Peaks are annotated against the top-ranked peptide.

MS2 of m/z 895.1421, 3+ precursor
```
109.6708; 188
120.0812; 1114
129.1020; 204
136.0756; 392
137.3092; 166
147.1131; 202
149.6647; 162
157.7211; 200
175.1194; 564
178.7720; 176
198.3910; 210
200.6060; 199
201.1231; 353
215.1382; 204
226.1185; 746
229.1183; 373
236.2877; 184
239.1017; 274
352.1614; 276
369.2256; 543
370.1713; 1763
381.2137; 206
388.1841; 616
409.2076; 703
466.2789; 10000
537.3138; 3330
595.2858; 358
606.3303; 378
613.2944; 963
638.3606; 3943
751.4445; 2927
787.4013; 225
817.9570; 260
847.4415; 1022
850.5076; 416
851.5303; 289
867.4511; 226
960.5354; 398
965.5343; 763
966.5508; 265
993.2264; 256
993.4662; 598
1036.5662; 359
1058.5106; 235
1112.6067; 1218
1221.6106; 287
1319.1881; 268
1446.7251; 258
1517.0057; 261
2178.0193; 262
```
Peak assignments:
- 466.28: y4
- 638.36: y6
- 537.31: y5
- 751.44: y7
- 370.17: b5-H2O
- 1112.61: y10
- 120.08: imm F
- 613.29: b7
- 965.53: y9
- 226.12: PQ internal
- 409.21: PPVD internal
- 388.18: b5
- 175.12: y1
- 369.23: y3
- 850.51: y8
- 229.12: DI internal
- 595.29: b7-H2O
- 201.12: DI-CO internal
- 381.21: PSPV internal
- 215.14: IT internal
Potential peptides:
1) GSATAPQPSPVGPPVDIFDVITAPPPR 90%
Calculated monoisotopic mass: 2682.4017 Da
Bonds covered: 11 of 26
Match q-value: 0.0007
Protein match: ADP-ribosylation factor GTPase activating protein, putative (Tb11.01.1230, Q383Y2)
Protein positions: 149-175
Taxon: Trypanosoma brucei
Stretches of unproven order: G1-A5, P6-Q7, P8-I17

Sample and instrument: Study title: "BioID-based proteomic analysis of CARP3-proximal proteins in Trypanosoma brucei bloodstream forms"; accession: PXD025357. This sample is of Trypanosoma brucei origin. Sample conditions: material: cells; time: bloodstream form. The protein sample was treated with trypsin for digestion. The peptides were measured on Q Exactive. Fragment m/z values are singly charged equivalents where a charge could be assigned, and as recorded otherwise.